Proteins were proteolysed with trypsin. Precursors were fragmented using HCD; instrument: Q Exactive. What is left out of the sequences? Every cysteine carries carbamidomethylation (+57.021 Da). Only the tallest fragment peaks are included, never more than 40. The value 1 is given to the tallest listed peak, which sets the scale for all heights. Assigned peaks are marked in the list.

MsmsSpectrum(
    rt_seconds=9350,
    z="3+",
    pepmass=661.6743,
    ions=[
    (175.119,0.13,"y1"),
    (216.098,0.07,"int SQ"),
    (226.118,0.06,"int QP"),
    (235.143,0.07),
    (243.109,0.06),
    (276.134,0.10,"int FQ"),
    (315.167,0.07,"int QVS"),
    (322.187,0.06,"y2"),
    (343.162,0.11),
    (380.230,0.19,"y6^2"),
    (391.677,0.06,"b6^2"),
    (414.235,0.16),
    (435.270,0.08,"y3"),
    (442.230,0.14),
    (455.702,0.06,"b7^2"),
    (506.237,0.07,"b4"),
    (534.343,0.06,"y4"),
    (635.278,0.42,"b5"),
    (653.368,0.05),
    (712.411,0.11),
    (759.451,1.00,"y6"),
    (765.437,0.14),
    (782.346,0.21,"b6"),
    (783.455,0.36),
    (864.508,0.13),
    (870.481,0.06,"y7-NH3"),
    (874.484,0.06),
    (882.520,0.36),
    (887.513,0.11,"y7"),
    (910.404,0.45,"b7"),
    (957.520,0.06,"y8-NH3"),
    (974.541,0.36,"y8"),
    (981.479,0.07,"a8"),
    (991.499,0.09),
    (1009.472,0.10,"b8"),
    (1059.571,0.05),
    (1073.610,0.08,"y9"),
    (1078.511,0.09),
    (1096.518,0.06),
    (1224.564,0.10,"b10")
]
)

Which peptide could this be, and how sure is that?
1) REGYEFQVSQPQVIFR	firm, 99%

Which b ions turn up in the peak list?
b4, b5, b6, b7, b8 and b10.

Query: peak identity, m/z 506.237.
What appears at m/z 506.237 is b4, namely the first 4 residues (REGY), charge 1+.

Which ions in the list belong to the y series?
y1, y2, y3, y4, y6, y7, y8 and y9.

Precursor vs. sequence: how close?
Calc. m/z 661.6743, error 0.0 ppm.